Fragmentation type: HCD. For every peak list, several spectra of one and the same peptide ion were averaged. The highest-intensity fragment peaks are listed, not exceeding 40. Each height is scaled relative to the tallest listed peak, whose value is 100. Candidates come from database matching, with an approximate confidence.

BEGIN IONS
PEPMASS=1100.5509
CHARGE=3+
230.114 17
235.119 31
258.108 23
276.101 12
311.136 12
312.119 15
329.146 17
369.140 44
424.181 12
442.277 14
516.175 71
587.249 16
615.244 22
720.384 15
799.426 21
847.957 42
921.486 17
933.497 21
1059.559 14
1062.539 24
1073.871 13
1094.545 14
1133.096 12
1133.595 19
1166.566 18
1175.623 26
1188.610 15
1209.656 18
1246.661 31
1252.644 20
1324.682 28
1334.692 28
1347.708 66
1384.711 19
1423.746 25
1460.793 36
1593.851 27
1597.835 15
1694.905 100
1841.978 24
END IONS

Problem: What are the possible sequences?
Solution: QEAGM(+15.99)VFQQFYLFPHLTALENVMFGPLR
Confidence: 0.99

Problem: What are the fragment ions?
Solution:
a(2)+: 230.114
internal-PH: 235.119
b(2)+: 258.108
internal-AGM(+15.99): 276.101
b(3)-H2O+: 311.136
b(3)-NH3+: 312.119
b(3)+: 329.146
b(4)-NH3+: 369.140
y(4)+: 442.277
b(5)-NH3+: 516.175
b(6)-NH3+: 615.244
y(6)+: 720.384
y(14)++: 799.426
y(15)++: 847.957
y(16)++: 921.486
y(8)+: 933.497
y(18)++: 1059.559
y(9)+: 1062.539
precursor-H2O+++: 1094.545
y(19)++: 1133.096
y(19)++ M+1: 1133.595
y(10)+: 1175.623
y(20)-NH3++: 1188.610
y(11)+: 1246.661
y(21)-NH3++: 1252.644
y(22)++: 1334.692
y(12)+: 1347.708
y(13)+: 1460.793
y(15)+: 1694.905
y(16)+: 1841.978

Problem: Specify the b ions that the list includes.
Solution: b2 and b3.

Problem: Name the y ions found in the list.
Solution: y4, y6, y8, y9, y10, y11, y12, y13, y14, y15, y16, y18, y19 and y22.

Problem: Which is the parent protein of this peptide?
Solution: Glutamine transport ATP-binding protein GlnQ (glnQ, P10346), residues 77 to 104.

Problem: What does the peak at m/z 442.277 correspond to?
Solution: What appears at m/z 442.277 is y(4)+, namely the last 4 residues (GPLR), charge 1+.